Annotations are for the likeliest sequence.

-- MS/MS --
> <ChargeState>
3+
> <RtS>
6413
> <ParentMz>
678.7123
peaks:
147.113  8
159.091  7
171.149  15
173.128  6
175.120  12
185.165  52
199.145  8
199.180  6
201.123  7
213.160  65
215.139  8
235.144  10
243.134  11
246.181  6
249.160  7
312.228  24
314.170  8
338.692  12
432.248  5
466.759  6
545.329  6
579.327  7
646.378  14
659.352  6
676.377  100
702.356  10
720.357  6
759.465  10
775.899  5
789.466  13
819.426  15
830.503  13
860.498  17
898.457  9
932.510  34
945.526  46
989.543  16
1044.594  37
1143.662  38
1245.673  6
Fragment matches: 175.120: y1 +R, 579.327: y4 +YIQ, 676.377: y5 +P, 338.692: y5++, 789.466: y6 +L, 860.498: y7 +A, 989.543: y8 +E, 720.357: b6, 819.426: b7 +V, 932.510: b8 +L, 466.759: b8++, 1245.673: b11 +IEA, 659.352: y5-NH3, 249.160: a2, 314.170: internal IEA
Likeliest peptide: YLDKAEVLIEALPYIQR - 99%
Modified residues: none; Formula: C95H152N22O27; Calculated monoisotopic mass: 2033.1197 Da; Backbone bonds with an ion: 9 of 16; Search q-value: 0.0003; Order not shown by the fragments: Y1-E6, Y14-Q16
Further peaks fit a co-eluting peptide: LVVVDALTLADVK (2+), giving 147.113: y1, 213.160: b2, 246.181: y2, 312.228: b3, 432.248: y4, 545.329: y5, 646.378: y6, 759.465: y7, 830.503: y8, 945.526: y9, 1044.594: y10, 1143.662: y11

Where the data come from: Digestion: trypsin.